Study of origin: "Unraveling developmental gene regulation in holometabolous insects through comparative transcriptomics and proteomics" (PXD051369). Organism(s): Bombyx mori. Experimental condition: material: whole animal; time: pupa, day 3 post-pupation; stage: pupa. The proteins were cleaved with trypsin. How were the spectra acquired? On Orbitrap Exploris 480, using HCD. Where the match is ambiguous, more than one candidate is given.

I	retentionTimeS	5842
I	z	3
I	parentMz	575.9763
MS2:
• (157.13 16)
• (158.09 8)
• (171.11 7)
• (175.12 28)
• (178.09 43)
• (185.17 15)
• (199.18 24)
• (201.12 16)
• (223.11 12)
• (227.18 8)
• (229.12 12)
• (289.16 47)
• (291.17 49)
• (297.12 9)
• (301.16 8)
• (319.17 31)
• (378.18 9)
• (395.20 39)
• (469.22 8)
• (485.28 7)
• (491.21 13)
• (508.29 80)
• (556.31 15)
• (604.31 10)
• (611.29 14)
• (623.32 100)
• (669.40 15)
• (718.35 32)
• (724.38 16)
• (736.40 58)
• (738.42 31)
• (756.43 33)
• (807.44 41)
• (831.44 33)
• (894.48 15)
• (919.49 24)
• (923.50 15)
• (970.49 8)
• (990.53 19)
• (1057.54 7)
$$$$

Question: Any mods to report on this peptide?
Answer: No modification to report.

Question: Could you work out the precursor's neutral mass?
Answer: Applying (m/z − 1.00728) × 3 yields 1724.907 Da.

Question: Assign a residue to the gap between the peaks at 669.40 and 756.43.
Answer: Gap 87.03: serine (S), residue mass 87.03.

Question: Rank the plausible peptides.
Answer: KLQDALSYAIDIGYR
Probability correct: 99%
Close rivals: n/a

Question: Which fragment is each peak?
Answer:
m/z 623.32: y5
m/z 508.29: y4
m/z 736.40: y6
m/z 807.44: y7
m/z 395.20: y3
m/z 756.43: b7
m/z 738.42: b7-18
m/z 175.12: y1
m/z 919.49: b8
m/z 990.53: b9
m/z 201.12: int LS
m/z 556.31: b5
m/z 669.40: b6
m/z 229.12: int ID
m/z 378.18: y3-17
m/z 158.09: y1-17
m/z 1057.54: y9
m/z 485.28: b4
m/z 171.11: int IG

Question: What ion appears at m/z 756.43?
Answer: That's b7 at m/z 756.43, in other words the first 7 residues (KLQDALS), charge 1+.

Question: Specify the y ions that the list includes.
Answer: y1, y3, y4, y5, y6, y7 and y9.

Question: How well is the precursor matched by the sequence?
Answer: Referenced to the computed m/z of 575.9772, the error is -1.5 ppm.